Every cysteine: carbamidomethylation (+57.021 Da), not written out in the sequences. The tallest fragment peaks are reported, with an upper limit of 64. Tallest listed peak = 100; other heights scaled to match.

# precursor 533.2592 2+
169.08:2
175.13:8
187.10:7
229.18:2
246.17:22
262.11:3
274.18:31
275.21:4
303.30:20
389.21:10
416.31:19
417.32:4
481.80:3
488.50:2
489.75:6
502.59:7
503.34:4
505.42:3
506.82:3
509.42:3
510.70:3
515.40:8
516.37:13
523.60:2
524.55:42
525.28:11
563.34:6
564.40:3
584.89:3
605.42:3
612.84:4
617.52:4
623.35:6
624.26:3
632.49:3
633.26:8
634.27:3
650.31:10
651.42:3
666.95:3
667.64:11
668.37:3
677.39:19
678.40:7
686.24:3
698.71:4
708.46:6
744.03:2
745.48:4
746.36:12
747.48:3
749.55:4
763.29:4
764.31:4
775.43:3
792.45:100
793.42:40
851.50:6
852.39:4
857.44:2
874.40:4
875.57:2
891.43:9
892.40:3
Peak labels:
m/z 175.13: y1
m/z 303.30: y2
m/z 416.31: y3
m/z 563.34: y4
m/z 677.39: y5
m/z 792.45: y6
m/z 274.18: b2
m/z 389.21: b3
m/z 503.34: b4
m/z 650.31: b5
m/z 763.29: b6
m/z 891.43: b7
m/z 775.43: y6-17
m/z 633.26: b5-17
m/z 746.36: b6-17
m/z 874.40: b7-17
m/z 246.17: a2
m/z 524.55: precursor-18^2+
m/z 417.32: y3 13C
m/z 564.40: y4 13C
m/z 634.27: b5-17 13C
m/z 651.42: b5 13C
m/z 678.40: y5 13C
m/z 747.48: b6-17 13C
m/z 793.42: y6 13C
m/z 875.57: b7-17 13C
m/z 892.40: b7 13C
Rank 1: SWDNFLQR (confidence 99%)
Explained intensity: 71% | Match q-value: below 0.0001 | Order not shown by the fragments: S1-W2

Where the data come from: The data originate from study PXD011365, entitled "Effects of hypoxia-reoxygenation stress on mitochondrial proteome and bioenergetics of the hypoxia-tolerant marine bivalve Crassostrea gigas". Species sampled: Magallana gigas. Sample conditions: material: gill mitochondria; extract: phosphoprotein-enriched mitochondrial proteins. Enzyme: trypsin. The fragment scans are low resolution (about ±0.5 m/z).